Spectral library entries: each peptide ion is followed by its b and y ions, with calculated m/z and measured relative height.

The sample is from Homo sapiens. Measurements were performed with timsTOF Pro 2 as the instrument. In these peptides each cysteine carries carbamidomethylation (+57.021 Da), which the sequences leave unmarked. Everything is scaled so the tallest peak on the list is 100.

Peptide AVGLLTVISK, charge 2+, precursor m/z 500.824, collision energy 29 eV
228.134 32 b3
234.145 24 y2
341.218 20 b4
347.229 21 y3
446.297 17 y4
454.302 16 b5
547.345 30 y5
555.350 11 b6
654.419 9 b7
660.429 100 y6
773.513 22 y7
830.535 89 y8
854.535 12 b9
929.603 16 y9

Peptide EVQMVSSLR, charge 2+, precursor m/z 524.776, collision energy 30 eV
357.177 56 b3
375.235 20 y3
462.267 45 y4
488.217 91 b4
561.336 55 y5
587.286 5 b5
692.376 23 y6
820.435 100 y7
919.503 5 y8

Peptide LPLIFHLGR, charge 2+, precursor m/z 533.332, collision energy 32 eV
211.144 62 b2
324.228 42 b3
345.224 43 y3
437.312 28 b4
482.283 51 y4
629.352 65 y5
721.440 41 b6
742.436 100 y6
855.520 34 y7
952.573 35 y8

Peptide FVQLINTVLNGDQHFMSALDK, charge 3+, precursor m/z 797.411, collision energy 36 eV
247.144 44 b2
375.203 80 b3
375.224 78 y3
446.261 41 y4
488.287 38 b4
533.293 53 y5
601.371 25 b5
624.788 43 y11++
681.809 56 y12++
738.351 79 y13++
787.885 79 y14++
811.402 57 y7
816.461 16 b7
838.409 55 y15++
895.431 100 y16++
948.461 7 y8
951.973 49 y17++
1008.504 44 b18++
1008.515 62 y18++
1028.614 16 b9
1065.046 35 b19++
1072.544 40 y19++
1122.560 22 b20++
1199.678 22 b11
1248.568 22 y11
1475.695 23 y13

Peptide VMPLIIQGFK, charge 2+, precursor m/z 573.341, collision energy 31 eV
231.116 26 b2
351.203 24 y3
479.261 19 y4
592.345 49 y5
705.429 100 y6
818.513 25 y7
852.501 28 b8
915.566 42 y8

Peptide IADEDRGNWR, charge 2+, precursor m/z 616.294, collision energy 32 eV
475.241 100 y3
532.263 42 y4
700.326 61 b6
871.390 33 b8
1057.470 43 b9
1118.497 66 y9

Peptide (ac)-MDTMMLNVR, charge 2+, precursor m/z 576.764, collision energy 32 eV
390.133 100 b3
501.314 66 y4
632.355 83 y5
763.395 64 y6
864.443 57 y7
979.470 71 y8

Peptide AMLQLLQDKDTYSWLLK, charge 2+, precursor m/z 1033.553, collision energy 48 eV
260.197 33 y2
373.281 82 y3
444.228 58 b4
559.360 84 y4
646.392 89 y5
670.396 81 b6
798.454 63 b7
809.456 58 y6
910.503 67 y7
913.481 100 b8
1025.530 63 y8
1153.625 16 y9
1268.652 64 y10
1396.711 84 y11
1509.795 71 y12

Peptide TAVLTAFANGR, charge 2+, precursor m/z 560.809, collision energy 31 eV
272.160 69 b3
417.220 61 y4
557.329 20 b6
564.289 76 y5
635.326 87 y6
736.374 100 y7
849.458 71 y8
948.526 34 y9

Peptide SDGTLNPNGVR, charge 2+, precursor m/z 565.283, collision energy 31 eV
445.252 72 y4
542.305 74 y5
656.347 100 y6
769.432 87 y7
927.501 78 y9

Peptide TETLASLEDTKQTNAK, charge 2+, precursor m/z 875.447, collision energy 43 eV
445.229 100 b4
561.299 53 y5
716.383 44 b7
1189.595 77 b11
1305.664 94 y12
1418.701 49 b13

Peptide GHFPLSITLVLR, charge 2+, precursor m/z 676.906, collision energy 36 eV
195.088 43 b2
342.156 100 b3
552.293 62 b5
601.403 32 y5
714.487 29 y6
752.409 38 b7
801.519 31 y7
914.603 32 y8
1011.656 57 y9
1065.609 43 b10
1158.724 33 y10
1178.693 22 b11

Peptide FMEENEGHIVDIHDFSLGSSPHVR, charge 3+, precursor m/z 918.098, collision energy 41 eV
508.299 100 y4
682.363 85 y6
739.385 40 y7
776.348 79 b13++
780.287 51 b6
939.501 44 y9
958.492 65 y17++
974.367 80 b8
1007.454 62 b17++
1173.067 71 y21++
1301.547 35 b11

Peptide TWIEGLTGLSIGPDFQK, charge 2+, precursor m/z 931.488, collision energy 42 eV
288.134 75 b2
401.218 65 b3
422.240 94 y3
530.261 71 b4
587.282 87 b5
634.320 78 y5
691.341 77 y6
700.366 68 b6
801.414 88 b7
804.425 85 y7
858.436 29 b8
891.457 95 y8
971.520 84 b9
1004.541 77 y9
1058.552 56 b10
1061.563 29 y10
1162.610 100 y11
1228.657 29 b12
1275.694 46 y12
1325.710 35 b13
1332.716 34 y13
1461.758 43 y14
1574.842 31 y15
1587.805 35 b15